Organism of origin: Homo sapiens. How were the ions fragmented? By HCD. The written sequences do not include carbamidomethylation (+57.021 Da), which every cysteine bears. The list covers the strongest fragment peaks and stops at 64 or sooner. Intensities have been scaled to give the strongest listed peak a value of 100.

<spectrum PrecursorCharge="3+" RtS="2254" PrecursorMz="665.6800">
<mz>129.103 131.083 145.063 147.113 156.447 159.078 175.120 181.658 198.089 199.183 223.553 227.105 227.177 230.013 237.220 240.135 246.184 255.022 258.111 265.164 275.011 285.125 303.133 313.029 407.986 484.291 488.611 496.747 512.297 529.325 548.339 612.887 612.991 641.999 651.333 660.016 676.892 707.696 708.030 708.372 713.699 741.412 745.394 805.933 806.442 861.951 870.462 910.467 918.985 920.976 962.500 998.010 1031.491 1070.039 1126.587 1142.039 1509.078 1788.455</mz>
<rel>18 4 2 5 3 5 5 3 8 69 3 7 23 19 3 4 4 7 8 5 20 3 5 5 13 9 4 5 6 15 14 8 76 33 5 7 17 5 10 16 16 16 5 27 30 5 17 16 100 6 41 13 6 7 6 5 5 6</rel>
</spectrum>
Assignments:
y15++: 918.985
y15+++: 612.991
y16++: 962.500
y16+++: 641.999
y13++ M+1: 806.442
y13++: 805.933
y11++: 676.892
y14++: 870.462
y12++: 741.412
y15-NH3++: 910.467
y4: 529.325
y9++: 548.339
y8++: 484.291
y4-NH3: 512.297
b2: 159.078
y14-NH3++: 861.951
y4++: 265.164
y1: 175.120
a2: 131.083
Assignment: ASPEEEQEKPILDRPTR
Posterior probability: 0.99
PTMs: none
Bond coverage: 10 of 16
Protein: SUZ RNA-binding domain-containing (SZRD1, Q7Z422)
Observed mass: 1994.018 Da